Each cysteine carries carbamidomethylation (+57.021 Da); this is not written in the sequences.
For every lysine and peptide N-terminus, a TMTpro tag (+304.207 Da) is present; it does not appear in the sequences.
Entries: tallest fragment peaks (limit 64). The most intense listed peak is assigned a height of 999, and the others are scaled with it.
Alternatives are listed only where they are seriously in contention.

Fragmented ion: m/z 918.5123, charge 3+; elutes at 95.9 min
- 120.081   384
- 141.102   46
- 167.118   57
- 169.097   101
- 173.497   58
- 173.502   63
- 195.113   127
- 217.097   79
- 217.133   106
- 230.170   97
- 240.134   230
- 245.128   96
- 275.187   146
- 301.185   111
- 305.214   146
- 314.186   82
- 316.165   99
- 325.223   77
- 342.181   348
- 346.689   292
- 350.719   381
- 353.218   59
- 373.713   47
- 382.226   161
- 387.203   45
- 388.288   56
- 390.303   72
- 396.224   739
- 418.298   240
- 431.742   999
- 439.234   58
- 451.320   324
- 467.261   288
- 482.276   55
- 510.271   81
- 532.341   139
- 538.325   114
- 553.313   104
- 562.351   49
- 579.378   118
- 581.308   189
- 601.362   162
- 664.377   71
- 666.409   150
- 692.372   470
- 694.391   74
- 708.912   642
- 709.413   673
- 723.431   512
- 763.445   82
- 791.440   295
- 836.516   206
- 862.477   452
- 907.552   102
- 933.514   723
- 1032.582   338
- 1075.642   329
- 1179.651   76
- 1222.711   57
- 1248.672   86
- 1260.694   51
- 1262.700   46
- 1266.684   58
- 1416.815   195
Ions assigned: 451.320 -> y1 +K, 579.378 -> y2 +Q, 666.409 -> y3 +S, 723.431 -> y4 +G, 836.516 -> y5 +I, 907.552 -> y6 +A, 1075.642 -> y8 +PA, 538.325 -> y8^2+, 1222.711 -> y9 +F, 1416.815 -> y11 +PP, 708.912 -> y11^2+, 418.298 -> b1 +I, 532.341 -> b2 +N, 692.372 -> b3 +C, 791.440 -> b4 +V, 862.477 -> b5 +A, 933.514 -> b6 +A, 1032.582 -> b7 +V, 1179.651 -> b8 +F, 1266.684 -> b9 +S, 562.351 -> y2-17, 353.218 -> y4-18^2+, 1248.672 -> b9-18, 390.303 -> a1, 664.377 -> a3, 763.445 -> a4, 141.102 -> AP-28 internal, 167.118 -> PP-28 internal, 169.097 -> AP internal, 195.113 -> PP internal, 217.133 -> PF-28 internal, 240.134 -> PAA internal, 245.128 -> PF internal, 316.165 -> FPA internal, 342.181 -> PPF internal, 387.203 -> FPAA internal, 439.234 -> PPFP internal, 510.271 -> PPFPA internal, 581.308 -> PPFPAA internal, 120.081 -> imm(F), 305.214 -> tag ion, 709.413 -> y11^2+ M+1
Putative peptide: INCVAAVFSAPPFPAAIGSQK
Confidence in the match: 99%
Alternative assignments: none
Theoretical neutral mass: 2752.5231 Da
Precursor mass error: -2.9 ppm
Bond coverage: 18 of 20
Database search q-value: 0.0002
Source protein: Pleckstrin and Sec7 domain containing 3 (Psd3, A0A8I5Y8H6)
Protein positions: 1141-1161

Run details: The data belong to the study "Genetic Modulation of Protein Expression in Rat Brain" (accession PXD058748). Species of origin: Rattus norvegicus. Sample conditions: material: whole brain. Protein digestion was performed with trypsin. Mass spectrometer Orbitrap Fusion, fragmentation HCD.